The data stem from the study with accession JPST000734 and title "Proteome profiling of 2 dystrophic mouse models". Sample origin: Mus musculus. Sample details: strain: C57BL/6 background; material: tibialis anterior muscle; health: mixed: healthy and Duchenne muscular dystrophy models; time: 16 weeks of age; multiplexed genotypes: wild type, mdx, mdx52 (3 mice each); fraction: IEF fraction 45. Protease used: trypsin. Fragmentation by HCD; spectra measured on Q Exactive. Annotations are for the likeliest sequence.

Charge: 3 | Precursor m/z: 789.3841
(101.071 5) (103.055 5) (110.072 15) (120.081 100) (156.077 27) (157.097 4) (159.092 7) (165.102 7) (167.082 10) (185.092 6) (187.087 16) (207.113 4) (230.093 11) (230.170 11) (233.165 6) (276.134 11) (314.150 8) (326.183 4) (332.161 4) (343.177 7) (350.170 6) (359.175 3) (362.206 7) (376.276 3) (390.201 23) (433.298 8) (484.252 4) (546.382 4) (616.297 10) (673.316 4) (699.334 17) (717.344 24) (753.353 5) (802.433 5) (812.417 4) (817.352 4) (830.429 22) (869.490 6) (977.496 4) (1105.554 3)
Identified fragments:
Imm-F: 120.08
y1: 156.08
b4: 717.34
b1: 390.20
b5: 830.43
b4-H2O: 699.33
Imm-H: 110.07
int. FQ: 276.13
whole tag: 230.17
b3: 616.30
int. PS-H2O: 167.08
int. PSF-H2O: 314.15
a1: 362.21
int. PS: 185.09
Imm-Q: 101.07
a5: 802.43
y8-CH4SO: 753.35
int. PSF: 332.16
int. PS-CO: 157.10
y3: 326.18
b6: 977.50
b5-H2O: 812.42
y8: 817.35
y5: 484.25
b7: 1105.55
Proposed peptide: (tmt)-C(cam)PETLFQPSFIGM(ox)ESAGIH
Chance of being right: 0.98
PTMs: a TMT 6/10/11-plex tag on the N-terminus, carbamidomethylation on C1 and oxidation on M13
Molecular formula: C102[13C]4H161N24[15N]O32S2
Calculated mass: 2365.1285 Da
Intensity explained: 77%
Cleavages seen: 10 of 18
Precursor neutral mass: 2365.130 Da